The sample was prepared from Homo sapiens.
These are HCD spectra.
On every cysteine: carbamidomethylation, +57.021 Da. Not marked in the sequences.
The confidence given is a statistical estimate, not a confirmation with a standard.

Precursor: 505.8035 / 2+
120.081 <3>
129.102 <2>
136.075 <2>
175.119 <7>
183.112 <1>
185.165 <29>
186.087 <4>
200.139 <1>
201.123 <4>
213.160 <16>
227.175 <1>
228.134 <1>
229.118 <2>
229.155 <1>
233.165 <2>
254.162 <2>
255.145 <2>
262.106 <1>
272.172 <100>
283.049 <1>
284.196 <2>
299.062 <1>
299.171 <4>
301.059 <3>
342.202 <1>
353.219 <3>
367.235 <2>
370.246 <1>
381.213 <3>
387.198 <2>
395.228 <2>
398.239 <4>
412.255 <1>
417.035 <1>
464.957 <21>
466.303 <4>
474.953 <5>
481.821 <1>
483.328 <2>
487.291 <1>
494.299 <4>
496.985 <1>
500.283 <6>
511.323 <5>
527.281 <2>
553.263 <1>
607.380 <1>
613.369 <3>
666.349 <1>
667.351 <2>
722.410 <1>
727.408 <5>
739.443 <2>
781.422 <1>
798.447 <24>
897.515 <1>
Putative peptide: LVANILDPR - very strong, 99%
Modified residues: none | Matched intensity: 78% | From protein: Vacuolar protein sorting-associated protein 53 homolog (VPS53, Q5VIR6) | Protein positions: 243-251 | Order taken from the database: none
Annotated peaks: 175.119 = y_1+ | 185.165 = a_2+ | 186.087 = int. AN | 200.139 = int. NI-CO | 201.123 = int. LD-CO | 213.160 = b_2+ | 227.175 = int. IL | 228.134 = int. NI | 229.118 = int. LD | 254.162 = y_2-H2O+ | 255.145 = y_2-NH3+ | 272.172 = y_2+ | 284.196 = b_3+ | 299.171 = int. ANI | 342.202 = int. ILD | 370.246 = a_4+ | 381.213 = b_4-NH3+ | 387.198 = y_3+ | 398.239 = b_4+ | 412.255 = int. ANIL | 483.328 = a_5+ | 494.299 = b_5-NH3+ | 500.283 = y_4+ | 511.323 = b_5+ | 607.380 = b_6-NH3+ | 613.369 = y_5+ | 722.410 = b_7-NH3+ | 727.408 = y_6+ | 781.422 = y_7-NH3+ | 798.447 = y_7+ | 897.515 = y_8+